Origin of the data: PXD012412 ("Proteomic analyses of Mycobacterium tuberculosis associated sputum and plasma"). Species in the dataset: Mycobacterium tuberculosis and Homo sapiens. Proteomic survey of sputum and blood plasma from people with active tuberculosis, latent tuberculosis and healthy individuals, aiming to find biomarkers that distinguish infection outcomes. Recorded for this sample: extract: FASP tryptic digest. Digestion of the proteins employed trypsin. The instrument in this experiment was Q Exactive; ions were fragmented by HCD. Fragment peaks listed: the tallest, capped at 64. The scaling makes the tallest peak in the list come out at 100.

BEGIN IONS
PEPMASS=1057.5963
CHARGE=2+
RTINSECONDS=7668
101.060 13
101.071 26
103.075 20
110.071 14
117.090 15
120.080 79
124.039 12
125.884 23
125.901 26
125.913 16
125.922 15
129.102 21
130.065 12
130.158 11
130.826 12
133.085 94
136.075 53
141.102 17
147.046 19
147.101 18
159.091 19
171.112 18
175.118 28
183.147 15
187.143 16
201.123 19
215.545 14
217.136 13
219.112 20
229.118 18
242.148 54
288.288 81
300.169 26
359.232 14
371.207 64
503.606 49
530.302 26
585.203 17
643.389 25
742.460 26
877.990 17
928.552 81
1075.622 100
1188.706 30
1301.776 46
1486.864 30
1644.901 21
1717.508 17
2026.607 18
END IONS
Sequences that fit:
#1 LDIQGTGQLLFSVVINQLR (99%)
Modified residues: none
Theoretical neutral mass: 2113.1895 Da
Error: -5.4 ppm
Explained intensity: 38%
Bond coverage: 10 of 18
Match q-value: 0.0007
Source protein: Polymeric immunoglobulin receptor (PIGR, P01833)
Position in protein: 193-211
Neutral mass: 2113.178 Da
Fragment matches:
  175.12 y1 +R
  530.30 y4 +NQL
  643.39 y5 +I
  742.46 y6 +V
  928.55 y8 +SV
  1075.62 y9 +F
  1188.71 y10 +L
  1301.78 y11 +L
  1486.86 y13 +GQ
  229.12 b2 +LD
  877.99 y16-H2O 2+
  201.12 a2
  101.07 imm Q
  120.08 imm F